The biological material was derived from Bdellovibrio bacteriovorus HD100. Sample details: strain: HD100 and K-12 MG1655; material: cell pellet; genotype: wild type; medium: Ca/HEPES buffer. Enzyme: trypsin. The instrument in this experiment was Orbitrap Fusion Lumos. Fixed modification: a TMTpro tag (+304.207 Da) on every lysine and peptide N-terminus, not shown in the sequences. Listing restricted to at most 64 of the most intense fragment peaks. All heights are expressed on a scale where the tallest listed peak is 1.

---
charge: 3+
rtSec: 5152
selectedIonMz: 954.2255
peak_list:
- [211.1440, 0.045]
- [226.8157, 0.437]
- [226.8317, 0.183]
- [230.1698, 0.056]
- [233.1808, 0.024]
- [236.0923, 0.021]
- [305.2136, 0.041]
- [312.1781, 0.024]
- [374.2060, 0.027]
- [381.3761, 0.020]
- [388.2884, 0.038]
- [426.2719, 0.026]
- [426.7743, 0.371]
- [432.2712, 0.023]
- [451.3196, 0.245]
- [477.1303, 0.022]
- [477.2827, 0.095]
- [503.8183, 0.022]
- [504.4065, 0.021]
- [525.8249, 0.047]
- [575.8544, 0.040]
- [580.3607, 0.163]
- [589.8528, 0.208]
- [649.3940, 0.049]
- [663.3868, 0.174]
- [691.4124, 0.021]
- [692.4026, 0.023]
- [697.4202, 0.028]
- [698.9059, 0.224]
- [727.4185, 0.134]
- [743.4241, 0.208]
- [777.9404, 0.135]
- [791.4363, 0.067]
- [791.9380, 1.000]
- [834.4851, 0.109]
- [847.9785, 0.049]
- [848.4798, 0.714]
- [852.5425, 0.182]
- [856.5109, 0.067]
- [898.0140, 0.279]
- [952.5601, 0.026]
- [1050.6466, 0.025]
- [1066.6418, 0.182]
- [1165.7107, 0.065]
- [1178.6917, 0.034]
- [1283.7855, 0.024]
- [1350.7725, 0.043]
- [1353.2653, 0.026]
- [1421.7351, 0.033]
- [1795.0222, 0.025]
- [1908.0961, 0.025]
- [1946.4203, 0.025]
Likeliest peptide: KDPTQFAGEIVLPLYEK
Match probability: 50%
Lower-ranked matches: KDPTQFAGELVLPLYEK (prob. 50%)
Leucine and isoleucine cannot be told apart here.
Measured neutral mass: 2859.655 Da
Fragment annotation, assuming the first: 211.1440: LP internal, 305.2136: intact tag, 374.2060: PLY internal, 426.7743: b2++, 451.3196: y1+, 477.2827: y5++, 525.8249: b4++, 580.3607: y2+, 589.8528: b5++, 663.3868: b6++, 698.9059: b7++, 727.4185: b8++, 743.4241: y3+, 791.9380: b9++, 848.4798: b10++, 852.5425: b2+, 856.5109: y4+, 898.0140: b11++, 1050.6466: b4+, 1066.6418: y6+, 1165.7107: y7+, 1178.6917: b5+, 1795.0222: b11+, 1908.0961: b12+